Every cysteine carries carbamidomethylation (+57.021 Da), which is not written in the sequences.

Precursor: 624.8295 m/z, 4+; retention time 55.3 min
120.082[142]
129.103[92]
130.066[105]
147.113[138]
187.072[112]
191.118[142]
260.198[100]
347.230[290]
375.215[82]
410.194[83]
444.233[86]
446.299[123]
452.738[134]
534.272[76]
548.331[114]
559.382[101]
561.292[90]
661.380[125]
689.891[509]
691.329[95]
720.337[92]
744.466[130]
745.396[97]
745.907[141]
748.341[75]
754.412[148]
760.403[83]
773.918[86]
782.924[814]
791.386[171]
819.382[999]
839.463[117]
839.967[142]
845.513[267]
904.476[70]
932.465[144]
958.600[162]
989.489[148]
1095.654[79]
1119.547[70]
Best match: AFRWEELGEGPEHLTGQLVSLK 0.99
Molecular formula: C113H174N30O34; Monoisotopic mass: 2495.2809 Da; Protein's organism: Homo sapiens
Marked peaks: 120.082 [immonium F] | 129.103 [y1-H2O] | 147.113 [y1] | 187.072 [int GE] | 191.118 [a2] | 260.198 [y2] | 347.230 [y3] | 375.215 [b3] | 410.194 [b6++] | 446.299 [y4] | 548.331 [y10++] | 559.382 [y5] | 561.292 [b4] | 661.380 [y12++] | 689.891 [y13++] | 744.466 [y7] | 754.412 [y14++] | 773.918 [y15-H2O++] | 782.924 [y15++] | 791.386 [a6] | 819.382 [b6] | 839.463 [y16++] | 839.967 [y16++ iso1] | 845.513 [y8] | 904.476 [a7] | 932.465 [b7] | 958.600 [y9] | 989.489 [b8] | 1095.654 [y10]

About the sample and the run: Taxon: Homo sapiens. Digestion enzyme: trypsin. Which fragmentation method? HCD.